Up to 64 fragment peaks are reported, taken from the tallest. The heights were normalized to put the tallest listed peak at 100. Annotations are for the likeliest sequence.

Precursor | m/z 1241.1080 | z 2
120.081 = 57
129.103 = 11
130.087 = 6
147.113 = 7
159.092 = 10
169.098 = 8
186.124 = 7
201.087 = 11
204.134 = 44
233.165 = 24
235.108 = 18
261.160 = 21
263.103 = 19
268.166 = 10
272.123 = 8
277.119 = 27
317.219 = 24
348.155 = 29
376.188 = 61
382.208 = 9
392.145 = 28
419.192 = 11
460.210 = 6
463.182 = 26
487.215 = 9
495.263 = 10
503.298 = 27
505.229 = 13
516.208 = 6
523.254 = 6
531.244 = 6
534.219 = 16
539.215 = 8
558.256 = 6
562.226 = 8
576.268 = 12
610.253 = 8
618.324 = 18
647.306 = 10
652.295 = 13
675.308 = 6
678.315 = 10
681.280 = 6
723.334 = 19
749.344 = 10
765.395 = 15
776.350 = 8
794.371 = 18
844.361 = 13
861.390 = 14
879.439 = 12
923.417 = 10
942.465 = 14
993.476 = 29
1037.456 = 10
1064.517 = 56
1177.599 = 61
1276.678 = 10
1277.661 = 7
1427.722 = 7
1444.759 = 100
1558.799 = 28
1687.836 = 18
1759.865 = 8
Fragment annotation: 147.113 = y1, 204.134 = y2, 317.219 = y3, 503.298 = y4, 618.324 = y5, 765.395 = y6, 879.439 = y7, 993.476 = y8, 1064.517 = y9, 1177.599 = y10, 1276.678 = y11, 1444.759 = y13, 1558.799 = y14, 1687.836 = y15, 261.160 = b2, 376.188 = b3, 523.254 = b4, 652.295 = b5, 723.334 = b6, 794.371 = b7, 923.417 = b8, 1037.456 = b9, 129.103 = y1-H2O, 130.087 = y1-NH3, 186.124 = y2-H2O, 1427.722 = y13-NH3, 233.165 = a2, 495.263 = a4, 169.098 = int PA, 201.087 = int EA, 235.108 = int DF-CO, 263.103 = int DF, 268.166 = int PAV, 272.123 = int EAA, 277.119 = int FE, 348.155 = int FEA, 382.208 = int NPAV, 392.145 = int DFE, 419.192 = int FEAA, 463.182 = int DFEA, 505.229 = int LDFE, 120.081 = imm. F, 159.092 = imm. W
Peptide candidates:
  FLDFEAAENPAVIANNFDWIGK (99%)
Monoisotopic mass: 2480.2012 Da; Precursor error: +0.1 ppm; Share of listed intensity explained: 83%; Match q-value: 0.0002; Precursor neutral mass: 2480.201 Da

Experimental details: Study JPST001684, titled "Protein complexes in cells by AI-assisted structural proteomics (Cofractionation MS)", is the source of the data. Taxon: Bacillus subtilis subsp. subtilis str. 168. Sample details: strain: 168. The peptides come from proteins digested with trypsin. Measured on Q Exactive.